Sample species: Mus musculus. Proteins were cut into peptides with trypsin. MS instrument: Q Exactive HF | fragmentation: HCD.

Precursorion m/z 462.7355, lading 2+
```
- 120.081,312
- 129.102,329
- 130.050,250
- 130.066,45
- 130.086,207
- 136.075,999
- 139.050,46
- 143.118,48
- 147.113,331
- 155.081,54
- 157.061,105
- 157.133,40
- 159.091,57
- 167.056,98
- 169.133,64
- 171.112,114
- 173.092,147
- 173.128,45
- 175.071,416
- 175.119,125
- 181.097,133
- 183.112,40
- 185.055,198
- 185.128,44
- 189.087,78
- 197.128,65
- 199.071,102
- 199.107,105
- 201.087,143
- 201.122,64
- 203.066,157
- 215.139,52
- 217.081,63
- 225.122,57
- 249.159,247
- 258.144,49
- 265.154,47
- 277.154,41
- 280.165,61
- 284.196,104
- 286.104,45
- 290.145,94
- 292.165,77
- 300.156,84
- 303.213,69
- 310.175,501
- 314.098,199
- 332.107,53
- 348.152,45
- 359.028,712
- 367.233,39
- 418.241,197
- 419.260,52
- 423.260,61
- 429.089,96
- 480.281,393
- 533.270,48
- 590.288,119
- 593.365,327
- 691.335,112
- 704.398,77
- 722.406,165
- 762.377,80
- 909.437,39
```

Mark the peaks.
y1-H2O (129.102), y1-NH3 (130.086), imm(Y) (136.075), int(LG-CO) (143.118), y1 (147.113), int(LG) (171.112), a2 (175.071), b2-H2O (185.055), int(SE-CO) (189.087), int(SE-H2O) (199.071), b2 (203.066), int(SE) (217.081), int(LY-CO) (249.159), int(LY) (277.154), int(LGL) (284.196), y2-H2O (292.165), int(ELG) (300.156), y2 (310.175), b3-H2O (314.098), b3 (332.107), y3 (423.260), y4 (480.281), y5 (593.365), y6-H2O (704.398), y6 (722.406)

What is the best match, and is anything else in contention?
DSELGLYK (0.99)

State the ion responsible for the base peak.
The identity of the m/z 136.075 peak is imm(Y): the immonium ion of tyrosine.

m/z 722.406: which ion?
It is y6 at m/z 722.406: the last 6 residues (ELGLYK), charge 1+.

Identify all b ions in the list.
b2 and b3.

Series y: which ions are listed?
y1, y2, y3, y4, y5 and y6.